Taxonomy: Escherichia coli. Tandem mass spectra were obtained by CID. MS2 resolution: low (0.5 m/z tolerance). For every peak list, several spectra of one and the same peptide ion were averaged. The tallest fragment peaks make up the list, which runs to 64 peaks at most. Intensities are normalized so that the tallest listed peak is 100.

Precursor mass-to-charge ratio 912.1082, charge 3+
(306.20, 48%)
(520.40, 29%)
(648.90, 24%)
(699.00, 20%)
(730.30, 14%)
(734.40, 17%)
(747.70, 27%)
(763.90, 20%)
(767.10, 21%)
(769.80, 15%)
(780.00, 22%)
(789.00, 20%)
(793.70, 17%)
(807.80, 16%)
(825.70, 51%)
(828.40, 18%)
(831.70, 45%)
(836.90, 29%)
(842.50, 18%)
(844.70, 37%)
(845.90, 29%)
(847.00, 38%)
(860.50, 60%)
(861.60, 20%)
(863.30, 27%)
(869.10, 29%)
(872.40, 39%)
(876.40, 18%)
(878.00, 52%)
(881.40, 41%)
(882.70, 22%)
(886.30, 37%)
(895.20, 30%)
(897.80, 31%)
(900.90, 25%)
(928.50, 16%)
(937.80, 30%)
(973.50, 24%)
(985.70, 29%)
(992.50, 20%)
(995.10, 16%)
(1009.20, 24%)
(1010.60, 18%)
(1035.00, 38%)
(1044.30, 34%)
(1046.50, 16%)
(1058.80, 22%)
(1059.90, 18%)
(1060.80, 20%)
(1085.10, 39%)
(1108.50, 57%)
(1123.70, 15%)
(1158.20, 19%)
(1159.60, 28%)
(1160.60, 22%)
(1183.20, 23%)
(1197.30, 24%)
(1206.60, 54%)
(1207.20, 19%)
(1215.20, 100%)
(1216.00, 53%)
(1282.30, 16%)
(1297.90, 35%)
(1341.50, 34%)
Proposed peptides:
#1 LEEGHTNEVNSEVHDALLQVVDMR 0.99
Calculated monoisotopic mass: 2733.3028 Da
Matched intensity: 42%
Species: Escherichia coli
Residues whose order the peaks leave open: L1-E2, E3-G4, N7-N10, S11-V13, D15-A16, L18-Q19, V21-D22, M23-R24
Assignments:
(306.20, 48%) y2+
(520.40, 29%) y4+
(648.90, 24%) y11++
(699.00, 20%) n/a
(730.30, 14%) y6-NH3+
(734.40, 17%) n/a
(747.70, 27%) n/a
(763.90, 20%) n/a
(767.10, 21%) n/a
(769.80, 15%) y20+++
(780.00, 22%) n/a
(789.00, 20%) n/a
(793.70, 17%) n/a
(807.80, 16%) n/a
(825.70, 51%) n/a
(828.40, 18%) n/a
(831.70, 45%) y22+++
(836.90, 29%) b15-H2O++
(842.50, 18%) y7-H2O+
(844.70, 37%) n/a
(845.90, 29%) n/a
(847.00, 38%) n/a
(860.50, 60%) y7+
(861.60, 20%) y7+ 13C
(863.30, 27%) n/a
(869.10, 29%) n/a
(872.40, 39%) b16-H2O++
(876.40, 18%) n/a
(878.00, 52%) n/a
(881.40, 41%) b16++
(882.70, 22%) n/a
(886.30, 37%) n/a
(895.20, 30%) n/a
(897.80, 31%) n/a
(900.90, 25%) n/a
(928.50, 16%) n/a
(937.80, 30%) n/a
(973.50, 24%) y8+
(985.70, 29%) b18-H2O++
(992.50, 20%) b9-NH3+
(995.10, 16%) n/a
(1009.20, 24%) n/a
(1010.60, 18%) n/a
(1035.00, 38%) y18++
(1044.30, 34%) n/a
(1046.50, 16%) n/a
(1058.80, 22%) b19++
(1059.90, 18%) n/a
(1060.80, 20%) n/a
(1085.10, 39%) y19++
(1108.50, 57%) b20++
(1123.70, 15%) b10+
(1158.20, 19%) n/a
(1159.60, 28%) y10+
(1160.60, 22%) y10+ 13C
(1183.20, 23%) n/a
(1197.30, 24%) n/a
(1206.60, 54%) n/a
(1207.20, 19%) n/a
(1215.20, 100%) b22++
(1216.00, 53%) n/a
(1282.30, 16%) n/a
(1297.90, 35%) n/a
(1341.50, 34%) n/a